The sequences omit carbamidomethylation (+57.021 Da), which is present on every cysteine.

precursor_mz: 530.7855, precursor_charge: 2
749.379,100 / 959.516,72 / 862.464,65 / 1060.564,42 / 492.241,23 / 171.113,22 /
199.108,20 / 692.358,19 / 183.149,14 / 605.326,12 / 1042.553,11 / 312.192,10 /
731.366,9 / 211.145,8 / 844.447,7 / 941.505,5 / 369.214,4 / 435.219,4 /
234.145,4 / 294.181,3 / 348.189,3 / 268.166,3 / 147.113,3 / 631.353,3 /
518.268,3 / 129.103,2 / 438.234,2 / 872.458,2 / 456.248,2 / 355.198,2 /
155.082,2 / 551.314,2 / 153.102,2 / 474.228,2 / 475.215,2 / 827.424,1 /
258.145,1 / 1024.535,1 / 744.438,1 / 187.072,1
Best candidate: TPLGSIGSNSK (confidence 99%)
Chemical formula: C44H77N13O17; Calculated mass: 1059.5560 Da; Bond coverage: 10 of 10
Interpreted peaks:
129.10 y1-H2O
147.11 y1
171.11 a2
183.15 internal-PL-CO
199.11 b2
211.15 internal-PL
234.15 y2
258.15 internal-LGS
268.17 internal-PLG
294.18 b3-H2O
312.19 b3
348.19 y3
355.20 internal-PLGS
369.21 b4
435.22 y4
438.23 b5-H2O
456.25 b5
474.23 y5-H2O
475.22 y5-NH3
492.24 y5
551.31 b6-H2O
605.33 y6
692.36 y7
731.37 y8-H2O
749.38 y8
827.42 b9
844.45 y9-H2O
862.46 y9
941.51 y10-H2O
959.52 y10
1060.56 prec

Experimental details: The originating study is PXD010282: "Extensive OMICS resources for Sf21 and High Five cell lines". The study covers Spodoptera frugiperda and Trichoplusia ni. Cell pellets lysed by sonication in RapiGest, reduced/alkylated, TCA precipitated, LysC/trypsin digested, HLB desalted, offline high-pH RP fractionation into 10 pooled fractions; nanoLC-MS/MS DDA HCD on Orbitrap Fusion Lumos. Experimental condition: strain: High Five; material: cells; extract: tryptic peptides, high pH reversed-phase prefractionated; method: MaxQuant Andromeda peak list, HCD FTMS. For digestion, trypsin was used. Multiply charged fragments may be listed at their singly charged m/z, since the data were charge-deconvoluted.